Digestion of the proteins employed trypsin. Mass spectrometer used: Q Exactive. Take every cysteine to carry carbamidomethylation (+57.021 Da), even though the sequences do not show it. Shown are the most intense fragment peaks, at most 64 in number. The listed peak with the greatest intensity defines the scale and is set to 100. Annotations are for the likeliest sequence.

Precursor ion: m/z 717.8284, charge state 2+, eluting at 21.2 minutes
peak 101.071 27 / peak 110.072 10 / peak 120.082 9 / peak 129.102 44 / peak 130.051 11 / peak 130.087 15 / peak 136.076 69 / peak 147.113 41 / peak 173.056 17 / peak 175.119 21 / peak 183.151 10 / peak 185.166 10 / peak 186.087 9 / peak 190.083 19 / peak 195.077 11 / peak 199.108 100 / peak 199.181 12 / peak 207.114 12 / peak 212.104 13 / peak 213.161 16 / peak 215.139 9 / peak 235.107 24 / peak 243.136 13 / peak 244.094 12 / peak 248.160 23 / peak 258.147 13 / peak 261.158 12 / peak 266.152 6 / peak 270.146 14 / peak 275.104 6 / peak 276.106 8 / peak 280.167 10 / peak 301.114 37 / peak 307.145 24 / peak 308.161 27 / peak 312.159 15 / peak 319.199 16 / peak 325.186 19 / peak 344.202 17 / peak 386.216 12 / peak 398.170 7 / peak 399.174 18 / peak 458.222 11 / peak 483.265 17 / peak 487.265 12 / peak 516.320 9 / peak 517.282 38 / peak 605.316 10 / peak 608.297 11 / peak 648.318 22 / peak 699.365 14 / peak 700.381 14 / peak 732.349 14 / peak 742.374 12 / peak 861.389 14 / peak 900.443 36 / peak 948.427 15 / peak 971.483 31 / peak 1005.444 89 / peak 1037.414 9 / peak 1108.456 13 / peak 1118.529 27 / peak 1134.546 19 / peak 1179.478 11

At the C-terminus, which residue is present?
Lysine, i.e. K.

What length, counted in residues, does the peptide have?
13 residues in total.

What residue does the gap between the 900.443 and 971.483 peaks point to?
The difference is 71.040, which corresponds to alanine (A), residue mass 71.037.

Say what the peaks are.
147.11: y1+, 605.32: y5+, 742.37: y6+, 900.44: y8+, 971.48: y9+, 1134.55: y10+, 173.06: b2+, 301.11: b3+, 129.10: y1-H2O+, 130.09: y1-NH3+, 258.15: y2-H2O+, 101.07: imm Q, 110.07: imm H, 136.08: imm Y

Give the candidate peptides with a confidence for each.
DGQYAGTHDITEK - 0.99

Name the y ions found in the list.
y1, y5, y6, y8, y9 and y10.

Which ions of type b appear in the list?
b2 and b3.